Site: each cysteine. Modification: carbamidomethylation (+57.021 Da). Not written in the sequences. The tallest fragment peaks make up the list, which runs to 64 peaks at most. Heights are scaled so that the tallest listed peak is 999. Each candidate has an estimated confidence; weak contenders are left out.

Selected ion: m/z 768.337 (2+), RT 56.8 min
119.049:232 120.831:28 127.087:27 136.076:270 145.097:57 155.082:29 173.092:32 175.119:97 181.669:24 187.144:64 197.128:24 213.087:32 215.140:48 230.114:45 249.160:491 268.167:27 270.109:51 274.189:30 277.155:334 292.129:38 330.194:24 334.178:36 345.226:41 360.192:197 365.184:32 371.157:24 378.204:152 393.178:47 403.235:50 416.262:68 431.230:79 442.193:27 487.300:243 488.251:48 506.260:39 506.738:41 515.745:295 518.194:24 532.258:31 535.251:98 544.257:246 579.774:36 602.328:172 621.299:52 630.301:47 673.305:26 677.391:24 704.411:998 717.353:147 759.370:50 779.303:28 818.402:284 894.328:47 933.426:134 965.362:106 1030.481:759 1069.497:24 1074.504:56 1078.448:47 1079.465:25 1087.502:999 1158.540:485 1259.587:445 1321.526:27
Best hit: TLDQLADCEEADR
ID confidence: 90%
Modified residues: only the fixed ones | Calculated mass: 1534.6570 Da | Share of listed intensity explained: 6% | Bonds covered: 6 of 12 | Protein match: Uncharacterized protein Rv1278 (Rv1278, P9WM41) | Position in protein: 350-362 | Taxon: Mycobacterium tuberculosis | Observed mass: 1534.659 Da | Residues the ladder does not order: T1-L2, D3-Q4, C8-D12
Fragment assignments: y1 175.119; a2 187.144; b2-H2O 197.128; b2 215.140; y6 779.303; y7 894.328; y8 965.362; y9 1078.448; y11 1321.526
Further peaks fit a co-eluting peptide: YLTAGPDTDDAAAVR (2+, m/z 768.37): y2 274.189; b2 277.155; y3 345.226; b3 378.204; y4 416.262; y5 487.300; b5 506.260; y6 602.328; y7 717.353; y8 818.402; y9 933.426; y10 1030.481; y11 1087.502; y12 1158.540; y13 1259.587

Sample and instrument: Source organism: Mycobacterium tuberculosis H37Rv. The enzyme used for digestion was trypsin. Mass spectrometer used: Orbitrap Eclipse.